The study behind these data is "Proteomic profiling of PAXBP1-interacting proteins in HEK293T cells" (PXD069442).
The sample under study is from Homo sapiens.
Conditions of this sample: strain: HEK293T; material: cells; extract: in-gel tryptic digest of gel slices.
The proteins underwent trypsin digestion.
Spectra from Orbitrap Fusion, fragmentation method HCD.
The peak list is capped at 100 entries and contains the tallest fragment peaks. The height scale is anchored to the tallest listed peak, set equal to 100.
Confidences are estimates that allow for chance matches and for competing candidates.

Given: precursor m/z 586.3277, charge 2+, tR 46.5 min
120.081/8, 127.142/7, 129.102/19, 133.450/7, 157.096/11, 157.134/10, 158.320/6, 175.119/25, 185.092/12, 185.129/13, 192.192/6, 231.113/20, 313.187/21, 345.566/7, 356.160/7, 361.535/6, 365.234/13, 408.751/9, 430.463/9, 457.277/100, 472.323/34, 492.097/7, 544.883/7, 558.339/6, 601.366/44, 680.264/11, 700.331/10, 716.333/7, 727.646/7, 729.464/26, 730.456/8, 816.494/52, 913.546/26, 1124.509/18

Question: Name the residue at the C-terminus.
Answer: R, arginine.

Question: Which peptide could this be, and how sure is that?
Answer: {"[-17.0265]-QFPSKEALIR": 0.99}

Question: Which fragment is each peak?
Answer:
- 120.081: imm. F
- 157.096: int. PS-CO
- 157.134: int. AL-CO
- 175.119: y1
- 185.092: int. PS
- 185.129: int. AL
- 231.113: a2
- 313.187: int. PSK
- 356.160: b3
- 365.234: y6 2+
- 408.751: y7 2+
- 457.277: y8 2+
- 472.323: y4
- 601.366: y5
- 700.331: b6
- 729.464: y6
- 816.494: y7
- 913.546: y8

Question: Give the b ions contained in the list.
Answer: b3 and b6.

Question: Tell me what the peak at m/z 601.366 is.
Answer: m/z: 601.366 | Ion: y5 | Description: the last 5 residues (EALIR), charge 1+